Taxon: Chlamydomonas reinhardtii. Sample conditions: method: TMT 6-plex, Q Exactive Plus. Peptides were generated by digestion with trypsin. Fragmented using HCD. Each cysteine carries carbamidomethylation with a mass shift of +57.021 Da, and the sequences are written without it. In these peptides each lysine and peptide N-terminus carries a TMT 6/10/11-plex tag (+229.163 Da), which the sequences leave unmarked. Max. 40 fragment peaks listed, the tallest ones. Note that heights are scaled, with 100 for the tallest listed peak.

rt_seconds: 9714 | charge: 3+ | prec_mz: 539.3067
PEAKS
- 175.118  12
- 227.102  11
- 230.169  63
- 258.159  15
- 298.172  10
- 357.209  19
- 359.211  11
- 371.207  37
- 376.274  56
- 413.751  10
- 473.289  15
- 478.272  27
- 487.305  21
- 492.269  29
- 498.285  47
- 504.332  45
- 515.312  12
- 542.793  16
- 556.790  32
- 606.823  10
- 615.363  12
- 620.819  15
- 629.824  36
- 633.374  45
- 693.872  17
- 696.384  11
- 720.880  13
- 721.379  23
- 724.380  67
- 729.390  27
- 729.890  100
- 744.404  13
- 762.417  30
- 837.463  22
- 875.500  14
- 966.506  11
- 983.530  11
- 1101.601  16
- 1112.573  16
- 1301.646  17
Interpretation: ERPELEEQK (0.99)
PTMs: only the fixed ones | Molecular formula: C64[13C]8H120N16[15N]2O23 | Cleavages seen: 7 of 8 | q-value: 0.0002 | Order not shown by the fragments: P3-E4
Fragment ions:
227.102 → internal-PE
230.169 → cleaved tag
258.159 → b2++
298.172 → b3-NH3++
359.211 → b1
371.207 → b4++
376.274 → y1
487.305 → y2-NH3
492.269 → b6++
498.285 → b2-NH3
504.332 → y2
515.312 → b2
542.793 → y7-NH3++
556.790 → b7++
615.363 → y3-H2O
620.819 → b8++
633.374 → y3
724.380 → b4-NH3
744.404 → y4-H2O
762.417 → y4
837.463 → b5-NH3
875.500 → y5
966.506 → b6-NH3
983.530 → b6
1101.601 → y7
1112.573 → b7